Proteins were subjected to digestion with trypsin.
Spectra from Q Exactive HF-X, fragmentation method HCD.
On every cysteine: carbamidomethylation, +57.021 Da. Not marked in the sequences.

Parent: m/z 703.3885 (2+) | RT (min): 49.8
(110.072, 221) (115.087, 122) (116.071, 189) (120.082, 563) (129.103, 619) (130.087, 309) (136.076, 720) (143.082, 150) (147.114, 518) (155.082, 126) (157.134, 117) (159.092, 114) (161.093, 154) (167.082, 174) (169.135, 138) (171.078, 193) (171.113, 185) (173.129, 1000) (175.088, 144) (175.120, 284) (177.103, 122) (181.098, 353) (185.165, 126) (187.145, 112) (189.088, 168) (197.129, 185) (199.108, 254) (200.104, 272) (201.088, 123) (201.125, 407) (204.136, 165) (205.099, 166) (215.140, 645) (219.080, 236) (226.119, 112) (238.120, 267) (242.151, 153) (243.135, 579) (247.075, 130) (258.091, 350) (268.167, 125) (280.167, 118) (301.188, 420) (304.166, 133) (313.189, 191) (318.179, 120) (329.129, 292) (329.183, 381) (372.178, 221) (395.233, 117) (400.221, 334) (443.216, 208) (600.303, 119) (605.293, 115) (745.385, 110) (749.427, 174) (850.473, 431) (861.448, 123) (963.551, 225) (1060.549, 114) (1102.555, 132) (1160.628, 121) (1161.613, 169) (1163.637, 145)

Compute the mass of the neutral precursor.
Multiplying (m/z − 1.00728) by 2 gives a neutral mass of 1404.762 Da.

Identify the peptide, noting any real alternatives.
* LEEAITGDFALVK, probability 0.99

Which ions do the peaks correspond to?
Imm-F 120.082, y1-H2O 129.103, y1-NH3 130.087, y1 147.114, a2 215.140, b2 243.135, b3 372.178, b4 443.216, y7 749.427, y8 850.473, y9 963.551, y11 1163.637

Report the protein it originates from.
Succinyl-CoA:3-ketoacid coenzyme A transferase 1, mitochondrial (OXCT1, P55809), residues 199 to 211.